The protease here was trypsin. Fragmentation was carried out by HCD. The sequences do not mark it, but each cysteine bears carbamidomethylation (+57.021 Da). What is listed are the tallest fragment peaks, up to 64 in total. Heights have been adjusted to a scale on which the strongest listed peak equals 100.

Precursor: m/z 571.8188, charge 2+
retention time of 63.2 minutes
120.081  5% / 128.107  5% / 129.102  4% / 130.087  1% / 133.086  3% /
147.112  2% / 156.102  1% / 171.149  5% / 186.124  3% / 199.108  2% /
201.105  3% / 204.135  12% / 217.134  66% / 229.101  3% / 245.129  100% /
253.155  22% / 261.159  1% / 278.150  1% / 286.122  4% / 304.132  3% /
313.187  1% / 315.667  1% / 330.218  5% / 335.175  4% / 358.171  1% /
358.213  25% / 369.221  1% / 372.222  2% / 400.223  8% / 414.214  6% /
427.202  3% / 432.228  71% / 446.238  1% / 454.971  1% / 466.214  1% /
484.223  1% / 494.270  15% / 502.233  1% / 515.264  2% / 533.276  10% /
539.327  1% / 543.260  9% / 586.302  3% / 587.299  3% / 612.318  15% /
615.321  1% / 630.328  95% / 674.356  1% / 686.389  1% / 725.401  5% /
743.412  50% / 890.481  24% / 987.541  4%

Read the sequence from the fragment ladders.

The neutral mass calculated from the precursor m/z 571.8188 and charge 2+ is 1141.623 Da.

y ladder as read from the C-terminus, with water plus a proton (19.018) as the base:
y1 147.112: +128.094 = K
y2 204.135: +57.023 = G
y3 335.175: +131.040 = M
y4 432.228: +97.053 = P
y5 533.276: +101.048 = T
y6 630.328: +97.052 = P
y7 743.412: +113.084 = L/I
y8 890.481: +147.069 = F
y9 987.541: +97.060 = P
Taking the last y ion from MH+ leaves 155.09 = L/I with the terminal +42.01

b ions read from the N-terminal end; the starting point is a proton (1.007):
b1 156.102: +155.095 = L/I with the terminal +42.01
b2 253.155: +97.053 = P
b3 400.223: +147.068 = F

The matched peptide is (ac)-LPFLPTPMGK, calculated mass 1141.621 Da. The ladders do not distinguish L from I.

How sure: 99%
Ions assigned:
147.112 → y1+
204.135 → y2+
335.175 → y3+
432.228 → y4+
533.276 → y5+
630.328 → y6+
315.667 → y6++
743.412 → y7+
890.481 → y8+
987.541 → y9+
494.270 → y9++
156.102 → b1+
253.155 → b2+
400.223 → b3+
129.102 → y1-H2O+
130.087 → y1-NH3+
186.124 → y2-H2O+
414.214 → y4-H2O+
515.264 → y5-H2O+
612.318 → y6-H2O+
725.401 → y7-H2O+
128.107 → a1+
199.108 → int PT
201.105 → int PM-CO
217.134 → int PF-CO
229.101 → int PM
245.129 → int PF
261.159 → int FL
286.122 → int PMG
358.213 → int PFL
427.202 → int PTPM
484.223 → int PTPMG
120.081 → imm(F)